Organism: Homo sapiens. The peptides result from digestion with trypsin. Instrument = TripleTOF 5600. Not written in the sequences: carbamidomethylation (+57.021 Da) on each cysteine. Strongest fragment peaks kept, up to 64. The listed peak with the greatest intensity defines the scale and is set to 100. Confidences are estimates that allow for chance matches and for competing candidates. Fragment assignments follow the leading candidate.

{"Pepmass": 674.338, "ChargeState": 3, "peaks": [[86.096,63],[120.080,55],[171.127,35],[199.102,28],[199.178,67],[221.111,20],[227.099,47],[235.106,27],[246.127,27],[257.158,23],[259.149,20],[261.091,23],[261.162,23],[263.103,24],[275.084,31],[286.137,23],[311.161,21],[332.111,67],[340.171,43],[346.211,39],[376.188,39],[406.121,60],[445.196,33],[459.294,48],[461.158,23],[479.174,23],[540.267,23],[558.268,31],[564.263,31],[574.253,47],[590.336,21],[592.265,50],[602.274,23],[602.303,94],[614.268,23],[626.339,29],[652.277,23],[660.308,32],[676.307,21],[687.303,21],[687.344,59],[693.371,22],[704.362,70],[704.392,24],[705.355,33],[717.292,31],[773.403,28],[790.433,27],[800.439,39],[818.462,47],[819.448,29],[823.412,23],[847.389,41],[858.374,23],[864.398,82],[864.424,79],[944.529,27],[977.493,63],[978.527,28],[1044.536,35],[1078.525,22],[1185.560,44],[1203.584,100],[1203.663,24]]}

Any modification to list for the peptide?
No modifications to list.

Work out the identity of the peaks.
  86.096 L/I immonium
  120.080 F immonium
  199.178 a2
  332.111 internal SED
  346.211 y3
  376.188 internal DFL
  406.121 internal CNM
  445.196 internal LSED
  459.294 y4
  540.267 b5-H2O
  558.268 b5
  590.336 y5
  602.303 y10^2+
  687.344 b6-H2O
  705.355 b6
  847.389 y7-NH3
  864.398 y7
  977.493 y8
  1044.536 b9
  1185.560 y10-H2O
  1203.584 y10

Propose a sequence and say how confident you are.
LLSEDFLPEICNMIAQK (confidence 99%)

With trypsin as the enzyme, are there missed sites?
No missed sites.

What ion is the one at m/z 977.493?
m/z 977.493: y8, the last 8 residues (ICNMIAQK), charge 1+.